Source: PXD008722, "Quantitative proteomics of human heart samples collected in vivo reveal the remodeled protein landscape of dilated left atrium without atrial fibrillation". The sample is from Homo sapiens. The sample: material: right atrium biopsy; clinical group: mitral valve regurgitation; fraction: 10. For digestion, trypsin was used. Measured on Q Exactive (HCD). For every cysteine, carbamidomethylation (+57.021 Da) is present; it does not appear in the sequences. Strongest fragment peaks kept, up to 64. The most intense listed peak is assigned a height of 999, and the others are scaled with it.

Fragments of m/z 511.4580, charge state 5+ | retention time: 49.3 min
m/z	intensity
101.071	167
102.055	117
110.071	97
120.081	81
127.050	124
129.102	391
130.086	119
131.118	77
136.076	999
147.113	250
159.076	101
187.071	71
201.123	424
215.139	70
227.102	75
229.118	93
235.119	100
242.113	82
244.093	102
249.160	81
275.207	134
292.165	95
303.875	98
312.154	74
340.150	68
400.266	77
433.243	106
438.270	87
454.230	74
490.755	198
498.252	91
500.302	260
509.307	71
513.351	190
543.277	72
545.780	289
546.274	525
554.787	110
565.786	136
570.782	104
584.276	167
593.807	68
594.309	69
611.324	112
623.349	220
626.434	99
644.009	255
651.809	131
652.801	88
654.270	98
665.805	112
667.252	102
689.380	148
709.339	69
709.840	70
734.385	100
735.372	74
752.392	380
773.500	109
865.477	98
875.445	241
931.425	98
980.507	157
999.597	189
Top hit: GDPHEMKITSAYLQDIENAYKK at M+2 (very strong, 99%)
Molecular formula: C112H175N29O37S
Protein match: NADH dehydrogenase [ubiquinone] 1 alpha subcomplex subunit 10, mitochondrial (NDUFA10, O95299)
Protein positions: 222-243
Species: Homo sapiens
Residues whose order the peaks leave open: G1-M6, K7-A11
Marked peaks:
  101.071 imm(Q)
  102.055 imm(E)
  110.071 imm(H)
  129.102 y1-H2O
  130.086 y1-NH3
  136.076 imm(Y)
  147.113 y1
  159.076 internal SA
  201.123 internal DI-CO
  215.139 internal IT
  229.118 internal DI
  235.119 internal PH
  242.113 a3
  244.093 internal QD
  275.207 y2
  292.165 internal YK
  433.243 y7^2
  438.270 y3
  490.755 y8^2
  509.307 y4
  545.780 y9-H2O^2
  546.274 y9-NH3^2
  554.787 y9^2
  584.276 b11^2
  611.324 y10^2
  623.349 y5
  665.805 b12^2
  667.252 b6
  734.385 y6-H2O
  735.372 y6-NH3
  752.392 y6
  865.477 y7
  980.507 y8